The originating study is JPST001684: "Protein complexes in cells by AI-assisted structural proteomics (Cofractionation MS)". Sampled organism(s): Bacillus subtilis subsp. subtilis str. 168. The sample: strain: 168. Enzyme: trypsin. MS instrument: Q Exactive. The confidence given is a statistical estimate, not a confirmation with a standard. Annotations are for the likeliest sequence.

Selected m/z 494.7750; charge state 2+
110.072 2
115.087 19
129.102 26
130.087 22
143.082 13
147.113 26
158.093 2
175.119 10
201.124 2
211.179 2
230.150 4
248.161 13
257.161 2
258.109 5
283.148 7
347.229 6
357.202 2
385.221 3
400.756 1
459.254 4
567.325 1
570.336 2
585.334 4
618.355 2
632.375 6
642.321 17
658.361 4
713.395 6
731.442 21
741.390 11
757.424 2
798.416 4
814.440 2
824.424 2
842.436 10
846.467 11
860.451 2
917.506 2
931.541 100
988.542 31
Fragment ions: 147.113 y1, 248.161 y2, 347.229 y3, 618.355 y5, 731.442 y6, 846.467 y7, 917.506 y8, 459.254 y8++, 143.082 b2, 258.109 b3, 642.321 b6, 741.390 b7, 842.436 b8, 129.102 y1-H2O, 130.087 y1-NH3, 230.150 y2-H2O, 824.424 b8-H2O, 115.087 a2, 713.395 a7, 814.440 a8, 988.542 prec, 201.124 internal-VT, 385.221 internal-DIR
Peptide candidates:
1) AADIRDVTK - 0.99
Error: +0.5 ppm | Matched intensity: 63% | Bond coverage: 7 of 8 | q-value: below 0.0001 | Protein's organism: Bacillus subtilis | Residues whose order the peaks leave open: R5-D6